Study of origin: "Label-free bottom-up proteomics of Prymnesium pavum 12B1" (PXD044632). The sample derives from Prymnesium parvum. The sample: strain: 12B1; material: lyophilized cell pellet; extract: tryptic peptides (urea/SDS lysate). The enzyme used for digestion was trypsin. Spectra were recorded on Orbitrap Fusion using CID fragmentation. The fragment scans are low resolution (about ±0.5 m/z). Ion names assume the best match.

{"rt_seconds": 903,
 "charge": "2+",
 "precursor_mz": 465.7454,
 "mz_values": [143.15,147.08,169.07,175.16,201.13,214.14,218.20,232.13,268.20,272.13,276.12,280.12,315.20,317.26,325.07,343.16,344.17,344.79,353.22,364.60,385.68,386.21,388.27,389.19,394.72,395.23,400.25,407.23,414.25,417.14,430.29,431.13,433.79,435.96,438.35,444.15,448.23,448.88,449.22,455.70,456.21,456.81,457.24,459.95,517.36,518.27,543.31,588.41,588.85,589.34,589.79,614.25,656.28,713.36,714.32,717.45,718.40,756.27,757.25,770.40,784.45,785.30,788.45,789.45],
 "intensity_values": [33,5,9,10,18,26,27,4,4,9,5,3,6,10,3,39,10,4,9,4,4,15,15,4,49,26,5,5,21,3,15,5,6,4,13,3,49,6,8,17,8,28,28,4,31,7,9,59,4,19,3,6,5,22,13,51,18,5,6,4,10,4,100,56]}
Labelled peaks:
147.08,y1 +K
218.20,y2 +A
317.26,y3 +V
388.27,y4 +A
517.36,y5 +E
588.41,y6 +A
717.45,y7 +E
788.45,y8 +A
394.72,y8++
430.29,y9++ +A
143.15,b2 +AA
214.14,b3 +A
343.16,b4 +E
414.25,b5 +A
543.31,b6 +E
614.25,b7 +A
713.36,b8 +V
784.45,b9 +A
201.13,y2-NH3
770.40,y8-H2O
315.20,a4
456.81,prec-H2O++
389.19,y4 isotope
518.27,y5 isotope
714.32,b8 isotope
718.40,y7 isotope
785.30,b9 isotope
789.45,y8 isotope
Candidates, best first: {"AAAEAEAVAK": 0.99}
Formula: C39H67N11O15
Calculated mass: 929.4818 Da
Explained intensity: 68%
Backbone bonds with an ion: 9 of 9
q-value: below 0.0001
Protein match: Methyl-accepting transducer domain-containing protein (AB1Y20_018747, A0AB34JR13)
Observed mass: 929.476 Da